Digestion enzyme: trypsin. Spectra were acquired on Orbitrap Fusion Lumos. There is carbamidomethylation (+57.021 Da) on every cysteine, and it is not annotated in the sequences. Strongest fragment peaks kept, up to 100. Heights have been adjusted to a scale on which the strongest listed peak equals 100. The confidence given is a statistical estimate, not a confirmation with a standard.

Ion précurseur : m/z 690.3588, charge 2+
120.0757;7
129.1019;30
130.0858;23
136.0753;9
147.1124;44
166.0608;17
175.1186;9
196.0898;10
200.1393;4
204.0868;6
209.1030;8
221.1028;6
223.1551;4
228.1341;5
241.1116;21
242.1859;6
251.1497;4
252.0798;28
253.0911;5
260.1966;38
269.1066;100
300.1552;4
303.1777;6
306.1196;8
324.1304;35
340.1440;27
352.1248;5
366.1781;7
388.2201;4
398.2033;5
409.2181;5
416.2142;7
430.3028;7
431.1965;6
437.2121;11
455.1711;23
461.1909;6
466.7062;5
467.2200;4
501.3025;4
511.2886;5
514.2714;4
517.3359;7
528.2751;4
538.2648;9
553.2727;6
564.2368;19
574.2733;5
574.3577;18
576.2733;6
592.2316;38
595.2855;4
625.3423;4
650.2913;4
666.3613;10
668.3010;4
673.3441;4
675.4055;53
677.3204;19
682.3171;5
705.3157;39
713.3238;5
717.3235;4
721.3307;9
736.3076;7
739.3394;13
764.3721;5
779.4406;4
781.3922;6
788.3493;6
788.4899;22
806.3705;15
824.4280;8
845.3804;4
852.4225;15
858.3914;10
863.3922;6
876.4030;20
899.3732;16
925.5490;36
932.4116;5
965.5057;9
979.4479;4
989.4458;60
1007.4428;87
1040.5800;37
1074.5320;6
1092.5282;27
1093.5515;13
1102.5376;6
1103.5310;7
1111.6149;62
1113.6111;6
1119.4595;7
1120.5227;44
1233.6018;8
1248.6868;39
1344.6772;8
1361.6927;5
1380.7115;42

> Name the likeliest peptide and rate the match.
1) MHADHITGSGLLK - very high

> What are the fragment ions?
129.10 y1-H2O+ | 130.09 y1-NH3+ | 147.11 y1+ | 209.10 internal-HA | 223.16 internal-HI-CO | 241.11 a2+ | 242.19 y2-H2O+ | 251.15 internal-HI | 260.20 y2+ | 269.11 b2+ | 324.13 internal-HAD | 340.14 b3+ | 366.18 internal-DHI | 409.22 internal-HITG | 430.30 y4+ | 437.21 internal-ADHI | 455.17 b4+ | 461.19 internal-HADH | 466.71 b9-H2O++ | 517.34 y5+ | 564.24 a5+ | 574.36 y6+ | 592.23 b5+ | 675.41 y7+ | 677.32 a6+ | 705.32 b6+ | 788.35 b7-H2O+ | 788.49 y8+ | 806.37 b7+ | 845.38 b8-H2O+ | 863.39 b8+ | 925.55 y9+ | 932.41 b9-H2O+ | 979.45 a10+ | 1007.44 b10+ | 1040.58 y10+ | 1092.53 a11+ | 1111.61 y11+ | 1120.52 b11+ | 1233.60 b12+ | 1248.69 y12+

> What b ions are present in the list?
b2, b3, b4, b5, b6, b7, b8, b10, b11 and b12.

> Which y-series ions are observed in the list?
y1, y2, y4, y5, y6, y7, y8, y9, y10, y11 and y12.